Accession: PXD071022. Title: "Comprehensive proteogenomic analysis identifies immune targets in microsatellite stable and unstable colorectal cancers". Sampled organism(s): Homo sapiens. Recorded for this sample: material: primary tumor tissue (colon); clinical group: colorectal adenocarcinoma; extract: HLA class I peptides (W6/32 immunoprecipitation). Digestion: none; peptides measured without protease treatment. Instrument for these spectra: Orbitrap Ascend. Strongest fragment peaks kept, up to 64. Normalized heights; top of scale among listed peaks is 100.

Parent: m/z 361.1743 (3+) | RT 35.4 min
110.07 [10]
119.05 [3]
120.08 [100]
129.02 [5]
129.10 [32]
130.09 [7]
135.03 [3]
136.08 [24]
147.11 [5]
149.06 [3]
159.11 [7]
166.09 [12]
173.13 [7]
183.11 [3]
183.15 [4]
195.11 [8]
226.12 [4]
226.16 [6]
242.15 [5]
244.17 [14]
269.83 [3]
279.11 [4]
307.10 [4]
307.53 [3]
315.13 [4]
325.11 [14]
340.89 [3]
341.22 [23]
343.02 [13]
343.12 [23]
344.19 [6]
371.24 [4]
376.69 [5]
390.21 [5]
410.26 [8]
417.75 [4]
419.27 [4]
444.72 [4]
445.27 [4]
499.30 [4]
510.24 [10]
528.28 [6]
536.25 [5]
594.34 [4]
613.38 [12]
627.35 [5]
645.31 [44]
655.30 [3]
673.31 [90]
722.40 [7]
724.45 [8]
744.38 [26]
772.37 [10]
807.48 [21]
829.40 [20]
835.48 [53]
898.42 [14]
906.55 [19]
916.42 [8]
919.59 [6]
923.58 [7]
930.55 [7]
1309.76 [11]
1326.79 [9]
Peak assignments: 120.08 imm(F) | 673.31 b5 | 645.31 a5 | 744.38 a6 | 136.08 imm(Y) | 829.40 b7 | 898.42 b8-H2O | 166.09 y1 | 110.07 imm(H) | 772.37 b6 | 510.24 int(TRDH) | 916.42 b8 | 536.25 b4 | 655.30 b5-H2O
Candidate sequences: {"YTRDHVGSF": 0.99}
PTMs: none | Monoisotopic mass: 1080.4989 Da | Error: +2.0 ppm | Explained intensity: 47% | Cleavages seen: 5 of 8 | Protein: Mitochondrial potassium channel ATP-binding subunit (ABCB8, Q9NUT2) | Species: Homo sapiens | Precursor neutral mass: 1080.501 Da | Order not shown by the fragments: Y1-D4